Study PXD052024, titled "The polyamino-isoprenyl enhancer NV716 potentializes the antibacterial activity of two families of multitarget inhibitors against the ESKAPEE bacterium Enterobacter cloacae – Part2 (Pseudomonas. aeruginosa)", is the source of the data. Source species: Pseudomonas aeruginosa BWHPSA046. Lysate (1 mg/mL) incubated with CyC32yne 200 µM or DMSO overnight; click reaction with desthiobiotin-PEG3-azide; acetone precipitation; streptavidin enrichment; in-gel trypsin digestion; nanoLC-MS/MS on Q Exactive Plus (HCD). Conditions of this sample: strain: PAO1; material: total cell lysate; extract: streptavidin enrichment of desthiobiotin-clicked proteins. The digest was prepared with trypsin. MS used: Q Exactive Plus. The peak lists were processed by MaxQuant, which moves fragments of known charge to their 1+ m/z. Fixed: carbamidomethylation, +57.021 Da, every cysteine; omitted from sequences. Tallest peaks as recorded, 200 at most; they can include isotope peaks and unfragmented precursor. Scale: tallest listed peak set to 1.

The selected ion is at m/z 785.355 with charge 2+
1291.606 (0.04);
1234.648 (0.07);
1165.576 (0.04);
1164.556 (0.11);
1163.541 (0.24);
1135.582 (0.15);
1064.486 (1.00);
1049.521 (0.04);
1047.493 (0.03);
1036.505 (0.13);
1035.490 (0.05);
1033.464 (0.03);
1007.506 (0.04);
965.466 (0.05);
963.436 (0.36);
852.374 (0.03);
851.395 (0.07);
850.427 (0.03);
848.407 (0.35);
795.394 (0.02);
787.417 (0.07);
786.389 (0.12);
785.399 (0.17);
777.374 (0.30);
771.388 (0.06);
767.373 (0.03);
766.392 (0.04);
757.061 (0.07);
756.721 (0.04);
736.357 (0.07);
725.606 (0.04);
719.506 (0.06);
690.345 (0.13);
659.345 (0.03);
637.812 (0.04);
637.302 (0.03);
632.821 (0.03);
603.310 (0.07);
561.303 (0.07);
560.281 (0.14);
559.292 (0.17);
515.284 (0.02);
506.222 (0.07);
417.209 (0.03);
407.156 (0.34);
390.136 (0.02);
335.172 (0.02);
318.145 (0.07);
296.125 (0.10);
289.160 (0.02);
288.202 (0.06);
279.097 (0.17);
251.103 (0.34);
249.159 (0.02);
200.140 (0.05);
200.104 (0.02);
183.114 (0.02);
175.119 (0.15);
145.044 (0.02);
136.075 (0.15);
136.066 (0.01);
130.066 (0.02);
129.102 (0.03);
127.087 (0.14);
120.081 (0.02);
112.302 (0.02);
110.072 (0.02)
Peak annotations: 136.075 -> Y immonium | 175.119 -> y1 | 251.103 -> a2 | 279.097 -> b2 | 288.202 -> y2 | 407.156 -> b3 | 506.222 -> b4 | 603.310 -> y5 | 637.302 -> y12-H2O++ | 690.345 -> y6 | 777.374 -> y7 | 848.407 -> y8 | 963.436 -> y9 | 1064.486 -> y10 | 1163.541 -> y11 | 1291.606 -> y12
Peptide candidates:
- DYQVTDASSGEELR (0.99)
Explained intensity: 57%
Bonds covered: 10 of 13
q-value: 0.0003
Precursor neutral mass: 1568.695 Da